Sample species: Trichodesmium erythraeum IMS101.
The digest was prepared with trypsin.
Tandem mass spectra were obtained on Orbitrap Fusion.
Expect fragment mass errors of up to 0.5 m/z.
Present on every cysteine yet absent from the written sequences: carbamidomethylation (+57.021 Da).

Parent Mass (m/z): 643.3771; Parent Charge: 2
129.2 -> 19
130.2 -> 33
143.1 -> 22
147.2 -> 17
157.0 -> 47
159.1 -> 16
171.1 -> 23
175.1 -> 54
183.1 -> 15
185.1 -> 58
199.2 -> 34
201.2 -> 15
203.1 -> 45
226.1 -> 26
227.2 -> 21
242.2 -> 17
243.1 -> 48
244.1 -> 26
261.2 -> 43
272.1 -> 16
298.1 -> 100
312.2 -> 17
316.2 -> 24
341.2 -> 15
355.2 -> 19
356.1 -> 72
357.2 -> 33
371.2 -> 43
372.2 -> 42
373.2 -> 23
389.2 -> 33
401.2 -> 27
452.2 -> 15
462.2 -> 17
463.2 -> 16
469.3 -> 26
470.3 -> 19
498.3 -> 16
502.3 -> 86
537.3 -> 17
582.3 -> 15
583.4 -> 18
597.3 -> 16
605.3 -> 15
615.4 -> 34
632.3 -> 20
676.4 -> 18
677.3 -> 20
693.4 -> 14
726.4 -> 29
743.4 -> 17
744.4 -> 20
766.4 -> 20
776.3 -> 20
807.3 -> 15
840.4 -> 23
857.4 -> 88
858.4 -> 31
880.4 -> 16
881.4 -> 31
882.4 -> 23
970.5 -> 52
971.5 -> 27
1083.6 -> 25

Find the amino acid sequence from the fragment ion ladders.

With a charge of 2+, the precursor at m/z 643.3771 amounts to 1284.740 Da as a neutral molecule.

y ions in order from the C-terminus, measured from water plus a proton (19.018):
y1 147.2: +128.2 = K/Q
y2 261.2: +114.0 = N
y3 389.2: +128.0 = K/Q
y4 502.3: +113.1 = L/I
y5 615.4: +113.1 = L/I
y6 743.4: +128.0 = K/Q
y7 857.4: +114.0 = N
y8 970.5: +113.1 = L/I
y9 1083.6: +113.1 = L/I
Beyond the last y ion, up to the whole peptide (MH+): 202.1 = a gap, perhaps A + M, or D + S, or T + T

b series | from N-terminus | start H+ (1.007):
b2 203.1: +202.1 = a gap, perhaps A + M, or D + S, or T + T
b3 316.2: +113.1 = L/I

Reading, N- to C-terminus: {202.1}LLN(K/Q)LL(K/Q)N(K/Q) (unresolved stretches are given as masses). L = Leu or Ile.

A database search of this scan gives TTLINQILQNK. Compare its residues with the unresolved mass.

202.1: TT, 202.095 by calculation
The whole peptide comes to 1284.740 Da, against 1284.740 measured.

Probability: 0.99
Fragment annotation:
298.1 b3-H2O
857.4 y7
502.3 y4
185.1 b2-H2O
175.1 a2
970.5 y8
243.1 y2-H2O
203.1 b2
261.2 y2
371.2 y3-H2O
615.4 y5
389.2 y3
858.4 y7 13C
726.4 y6-NH3
401.2 a4
971.5 y8 13C
1083.6 y9
316.2 b3
840.4 y7-NH3
766.4 b7-H2O
129.2 y1-H2O
743.4 y6
147.2 y1